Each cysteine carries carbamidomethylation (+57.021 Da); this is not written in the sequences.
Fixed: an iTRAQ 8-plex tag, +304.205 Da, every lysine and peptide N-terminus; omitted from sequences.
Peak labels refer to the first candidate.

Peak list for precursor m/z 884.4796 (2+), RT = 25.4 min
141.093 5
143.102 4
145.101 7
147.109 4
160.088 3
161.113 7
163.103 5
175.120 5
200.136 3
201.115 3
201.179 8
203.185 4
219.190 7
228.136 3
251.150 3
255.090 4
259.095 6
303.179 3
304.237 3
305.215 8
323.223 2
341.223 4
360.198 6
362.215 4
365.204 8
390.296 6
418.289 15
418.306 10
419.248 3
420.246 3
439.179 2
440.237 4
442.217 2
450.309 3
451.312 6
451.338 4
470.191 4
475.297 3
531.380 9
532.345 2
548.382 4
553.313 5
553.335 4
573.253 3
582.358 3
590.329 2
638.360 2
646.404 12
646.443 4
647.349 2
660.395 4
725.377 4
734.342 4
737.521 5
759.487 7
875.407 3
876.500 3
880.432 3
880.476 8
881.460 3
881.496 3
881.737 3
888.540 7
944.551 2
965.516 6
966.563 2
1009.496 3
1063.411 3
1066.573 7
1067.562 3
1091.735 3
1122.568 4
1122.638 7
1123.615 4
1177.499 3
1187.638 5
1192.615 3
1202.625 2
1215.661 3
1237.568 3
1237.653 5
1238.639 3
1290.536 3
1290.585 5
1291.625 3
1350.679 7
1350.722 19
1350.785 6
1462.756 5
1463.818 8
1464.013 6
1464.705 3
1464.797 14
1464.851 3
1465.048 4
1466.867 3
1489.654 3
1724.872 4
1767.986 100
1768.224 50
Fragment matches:
- 175.120: y1+
- 303.179: y2+
- 440.237: y3+
- 553.313: y4+
- 880.476: y7+
- 1009.496: y8+
- 1122.568: y9+
- 1350.722: y11+
- 418.289: b1+
- 531.380: b2+
- 646.404: b3+
- 759.487: b4+
- 888.540: b5+
- 1215.661: b8+
- 390.296: a1+
- 1767.986: precursor+
Best match: ILDIEPTEIHQR
Reliability: 99%
Chemical formula: C71[13C]7H130N21[15N]O24
Precursor error: -21.9 ppm
Residues the ladder does not order: P6-E8

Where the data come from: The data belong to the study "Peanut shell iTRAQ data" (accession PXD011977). The sample was taken from Arachis hypogaea. Sample details: run type: fraction series; material: shell; extract: high-pH reversed-phase peptide fraction; itraq channels: mixed treatment conditions. Enzymatic digestion was performed using trypsin. The instrument in this experiment was TripleTOF 5600.